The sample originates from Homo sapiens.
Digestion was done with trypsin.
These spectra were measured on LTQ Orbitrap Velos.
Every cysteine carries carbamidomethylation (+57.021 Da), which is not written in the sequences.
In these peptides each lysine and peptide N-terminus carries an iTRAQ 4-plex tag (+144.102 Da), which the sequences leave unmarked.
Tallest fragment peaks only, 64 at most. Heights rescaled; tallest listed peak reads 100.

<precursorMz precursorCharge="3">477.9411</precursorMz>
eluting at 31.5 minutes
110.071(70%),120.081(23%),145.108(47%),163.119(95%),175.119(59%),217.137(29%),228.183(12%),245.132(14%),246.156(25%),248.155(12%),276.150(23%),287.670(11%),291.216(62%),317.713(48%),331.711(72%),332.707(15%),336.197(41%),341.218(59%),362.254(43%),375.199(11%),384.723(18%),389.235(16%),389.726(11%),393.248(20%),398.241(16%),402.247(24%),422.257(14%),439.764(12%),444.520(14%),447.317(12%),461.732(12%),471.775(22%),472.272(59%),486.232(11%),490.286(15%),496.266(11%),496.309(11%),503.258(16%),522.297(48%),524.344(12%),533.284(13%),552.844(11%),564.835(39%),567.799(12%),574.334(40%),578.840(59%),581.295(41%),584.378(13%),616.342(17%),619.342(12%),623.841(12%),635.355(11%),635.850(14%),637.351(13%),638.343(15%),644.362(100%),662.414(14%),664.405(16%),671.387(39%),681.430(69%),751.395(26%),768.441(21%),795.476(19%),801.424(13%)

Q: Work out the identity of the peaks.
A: [(110.071, "immonium H"), (120.081, "immonium F"), (145.108, "tag ion"), (175.119, "y_1"), (248.155, "a_1"), (276.150, "b_1"), (332.707, "y_4-17^2+"), (341.218, "y_4^2+"), (389.235, "b_2"), (389.726, "y_5-17^2+"), (398.241, "y_5^2+"), (447.317, "y_2"), (471.775, "y_6^2+"), (472.272, "precursor-17^3+"), (490.286, "b_3"), (522.297, "y_7^2+"), (578.840, "y_8^2+"), (584.378, "y_3"), (619.342, "b_4-18"), (637.351, "b_4"), (664.405, "y_4-17"), (681.430, "y_4"), (751.395, "b_5"), (795.476, "y_5")]

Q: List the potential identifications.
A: MLTFNPHKR
Confidence: 99%

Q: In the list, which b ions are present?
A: b1, b2, b3, b4 and b5.

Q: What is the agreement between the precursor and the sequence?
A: Calc. m/z 477.9426, error -3.2 ppm.